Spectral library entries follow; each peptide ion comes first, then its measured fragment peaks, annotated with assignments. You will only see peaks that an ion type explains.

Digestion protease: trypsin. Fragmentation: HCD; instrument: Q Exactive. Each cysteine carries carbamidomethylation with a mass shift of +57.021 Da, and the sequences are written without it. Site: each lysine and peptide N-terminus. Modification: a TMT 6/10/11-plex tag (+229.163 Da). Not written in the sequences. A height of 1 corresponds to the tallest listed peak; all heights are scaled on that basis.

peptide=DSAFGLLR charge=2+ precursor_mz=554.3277
'112.088','0.10' (imm R-NH3)
'120.082','0.37' (imm F)
'158.094','0.22' (y1-NH3+)
'175.121','0.81' (y1+)
'230.173','0.34' (tag ion)
'271.179','0.21' (y2-NH3+)
'345.201','0.21' (b1+)
'404.238','0.07' (a2+)
'432.233','0.14' (b2+)
'458.313','0.08' (y4+)
'475.276','0.14' (a3+)
'503.271','0.41' (b3+)
'605.382','0.06' (y5+)
'622.345','0.11' (a4+)
'650.341','0.23' (b4+)
'707.363','1.00' (b5+)
'763.453','0.54' (y7+)
'792.453','0.27' (a6+)
'820.448','0.38' (b6+)
Chance of being right: 99%

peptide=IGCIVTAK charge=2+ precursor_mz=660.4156
'230.173','1.00' (tag ion)
'315.262','0.15' (a1+)
'343.258','0.18' (b1+)
'376.279','0.21' (y1+)
'400.280','0.11' (b2+)
'447.317','0.09' (y2+)
'532.316','0.07' (a3+)
'548.366','0.19' (y3+)
'560.311','0.15' (b3+)
'645.400','0.10' (a4+)
'647.435','0.10' (y4+)
'673.397','0.11' (b4+)
'772.468','0.11' (b5+)
'873.514','0.07' (b6+)
'944.550','0.06' (b7+)
'977.577','0.11' (y7+)
Chance of being right: 99%

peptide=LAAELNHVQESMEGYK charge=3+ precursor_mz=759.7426
'110.073','1.00' (imm H)
'136.077','0.17' (imm Y)
'230.173','0.37' (tag ion)
'315.262','0.05' (a1+)
'343.258','0.07' (b1+)
'376.280','0.19' (y1+)
'414.296','0.07' (b2+)
'481.274','0.08' (b7-NH3++)
'485.334','0.10' (b3+)
'489.787','0.24' (b7++)
'539.321','0.06' (b8++)
'596.366','0.20' (y3+)
'603.349','0.07' (b9++)
'614.377','0.30' (b4+)
'725.411','0.11' (y4+)
'727.463','0.25' (b5+)
'813.514','0.07' (a6+)
'841.507','0.69' (b6+)
'856.452','0.08' (y5+)
'943.482','0.13' (y6+)
'1072.529','0.08' (y7+)
'1183.566','0.07' (y8-NH3+)
'1200.587','0.13' (y8+)
Chance of being right: 98%

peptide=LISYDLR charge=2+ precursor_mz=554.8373
'112.088','0.04' (imm R-NH3)
'136.077','0.08' (imm Y)
'158.094','0.10' (y1-NH3+)
'175.121','0.35' (y1+)
'201.125','0.08' (int IS)
'230.173','0.68' (tag ion)
'271.179','0.12' (y2-NH3+)
'288.206','1.00' (y2+)
'315.262','0.15' (a1+)
'343.258','0.33' (b1+)
'366.134','0.04' (int SYD)
'428.347','0.04' (a2+)
'456.343','0.33' (b2+)
'543.376','0.11' (b3+)
'766.413','0.05' (y6+)
'821.468','0.31' (b5+)
Chance of being right: 98%

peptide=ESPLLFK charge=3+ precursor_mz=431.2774
'120.082','0.44' (imm F)
'230.173','0.27' (tag ion)
'262.178','0.02' (y2++)
'331.222','0.09' (a1+)
'359.216','0.20' (b1+)
'376.280','0.62' (y1+)
'418.254','0.14' (a2+)
'428.239','0.13' (b2-H2O+)
'446.249','1.00' (b2+)
'515.307','0.02' (a3+)
'523.350','0.65' (y2+)
'525.293','0.05' (b3-H2O+)
'543.304','0.09' (b3+)
'628.393','0.35' (a4+)
'636.434','0.17' (y3+)
'656.388','0.39' (b4+)
'741.476','0.04' (a5+)
'769.472','0.03' (b5+)
Chance of being right: 99%